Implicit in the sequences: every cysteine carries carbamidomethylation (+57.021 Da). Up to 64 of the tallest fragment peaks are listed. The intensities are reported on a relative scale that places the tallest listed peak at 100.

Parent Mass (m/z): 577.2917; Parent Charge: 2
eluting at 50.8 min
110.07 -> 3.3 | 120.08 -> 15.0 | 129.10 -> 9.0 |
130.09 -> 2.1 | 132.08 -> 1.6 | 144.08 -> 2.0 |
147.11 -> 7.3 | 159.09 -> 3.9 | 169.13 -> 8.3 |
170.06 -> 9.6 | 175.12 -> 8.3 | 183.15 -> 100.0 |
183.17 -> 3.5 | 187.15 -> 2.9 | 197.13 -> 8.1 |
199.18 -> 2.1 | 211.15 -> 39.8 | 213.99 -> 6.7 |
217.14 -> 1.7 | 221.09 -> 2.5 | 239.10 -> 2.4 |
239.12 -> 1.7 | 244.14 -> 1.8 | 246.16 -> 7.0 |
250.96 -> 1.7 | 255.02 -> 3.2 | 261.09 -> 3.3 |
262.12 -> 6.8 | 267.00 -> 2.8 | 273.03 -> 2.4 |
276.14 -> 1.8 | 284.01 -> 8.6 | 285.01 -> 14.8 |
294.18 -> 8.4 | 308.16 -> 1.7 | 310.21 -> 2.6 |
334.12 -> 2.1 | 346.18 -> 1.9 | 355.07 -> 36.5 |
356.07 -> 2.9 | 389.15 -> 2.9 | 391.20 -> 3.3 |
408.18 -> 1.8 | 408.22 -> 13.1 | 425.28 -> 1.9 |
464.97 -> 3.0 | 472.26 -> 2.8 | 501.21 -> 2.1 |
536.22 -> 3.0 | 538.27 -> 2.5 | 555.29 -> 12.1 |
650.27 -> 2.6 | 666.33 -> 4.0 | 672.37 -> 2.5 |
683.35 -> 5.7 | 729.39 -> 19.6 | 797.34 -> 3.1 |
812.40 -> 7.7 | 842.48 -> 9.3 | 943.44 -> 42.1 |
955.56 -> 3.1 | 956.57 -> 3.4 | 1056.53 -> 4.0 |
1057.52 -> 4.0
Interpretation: PIMEQFNFK
Posterior probability: 0.99
Lower-ranked matches: -
Modified residues: none
Chemical formula: C54H80N12O14S
Calculated monoisotopic mass: 1152.5638 Da
Precursor mass error: +4.4 ppm
Intensity explained: 57%
Taxon: Homo sapiens
Neutral mass: 1152.569 Da
Stretches of unproven order: none
Fragment assignments:
- 120.08: immonium F
- 129.10: y1-H2O
- 130.09: y1-NH3
- 147.11: y1
- 183.15: a2
- 211.15: b2
- 261.09: internal ME
- 262.12: internal FN
- 276.14: internal QF
- 294.18: y2
- 389.15: internal MEQ
- 391.20: y3-NH3
- 408.22: y3
- 536.22: internal MEQF
- 538.27: y4-NH3
- 555.29: y4
- 666.33: y5-NH3
- 683.35: y5
- 812.40: y6
- 943.44: y7
- 1056.53: y8

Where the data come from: The sample is from Homo sapiens. Fragmentation was done with HCD.